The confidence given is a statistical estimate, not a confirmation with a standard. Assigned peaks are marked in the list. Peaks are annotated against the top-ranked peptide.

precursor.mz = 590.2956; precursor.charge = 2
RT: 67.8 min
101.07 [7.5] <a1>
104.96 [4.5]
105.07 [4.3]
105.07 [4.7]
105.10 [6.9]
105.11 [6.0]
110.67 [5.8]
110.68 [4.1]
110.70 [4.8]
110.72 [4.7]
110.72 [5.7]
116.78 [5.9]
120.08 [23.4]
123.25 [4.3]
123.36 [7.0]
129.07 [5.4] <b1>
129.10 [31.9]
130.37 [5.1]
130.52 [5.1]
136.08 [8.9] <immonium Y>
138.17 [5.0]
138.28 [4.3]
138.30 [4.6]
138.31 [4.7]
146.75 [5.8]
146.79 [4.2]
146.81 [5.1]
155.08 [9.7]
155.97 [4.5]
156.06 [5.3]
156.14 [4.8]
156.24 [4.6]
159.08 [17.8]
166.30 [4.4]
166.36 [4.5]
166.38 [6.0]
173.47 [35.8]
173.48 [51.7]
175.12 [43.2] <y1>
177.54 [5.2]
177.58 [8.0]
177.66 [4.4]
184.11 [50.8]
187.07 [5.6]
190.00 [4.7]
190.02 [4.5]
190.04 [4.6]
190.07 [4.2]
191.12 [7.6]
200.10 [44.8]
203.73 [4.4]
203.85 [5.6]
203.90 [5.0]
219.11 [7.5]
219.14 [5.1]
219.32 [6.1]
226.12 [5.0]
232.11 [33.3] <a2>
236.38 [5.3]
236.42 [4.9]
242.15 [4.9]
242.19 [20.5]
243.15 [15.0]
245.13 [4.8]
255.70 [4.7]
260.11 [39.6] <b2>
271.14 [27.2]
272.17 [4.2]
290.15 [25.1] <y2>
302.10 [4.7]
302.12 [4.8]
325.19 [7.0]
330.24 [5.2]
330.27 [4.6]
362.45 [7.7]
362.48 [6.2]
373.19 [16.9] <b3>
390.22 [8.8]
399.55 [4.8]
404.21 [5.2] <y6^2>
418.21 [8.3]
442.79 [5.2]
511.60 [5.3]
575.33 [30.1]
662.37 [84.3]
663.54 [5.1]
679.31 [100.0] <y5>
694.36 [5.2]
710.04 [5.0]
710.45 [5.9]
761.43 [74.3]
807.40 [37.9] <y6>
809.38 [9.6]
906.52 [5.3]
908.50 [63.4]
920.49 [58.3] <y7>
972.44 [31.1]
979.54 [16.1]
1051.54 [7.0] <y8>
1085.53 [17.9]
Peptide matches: {"[Carbamidomethyl]-AMLKPYEDR": 0.85}
Mods: carbamidomethylation on the N-terminus
Formula: C51H82N14O16S
Backbone bonds with an ion: 6 of 8
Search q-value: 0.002
From protein: Adenylyl-sulphate reductase, alpha subunit (aprA, Q72DT2)
Neutral mass: 1178.577 Da
Order taken from the database: P5-E7

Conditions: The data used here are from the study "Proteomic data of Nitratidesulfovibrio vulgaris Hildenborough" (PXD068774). The sample originates from Nitratidesulfovibrio vulgaris str. Hildenborough. Recorded for this sample: strain: Hildenborough DSM 644; material: whole cell pellet; treatment: no sulfamethoxazole; dose: 0 µM; medium: hydrogen, acetate, sulfate; time: day 31, late stationary phase; extract: tryptic digest of crude extract. Enzyme: trypsin. Mass spectrometer Orbitrap Fusion, fragmentation HCD.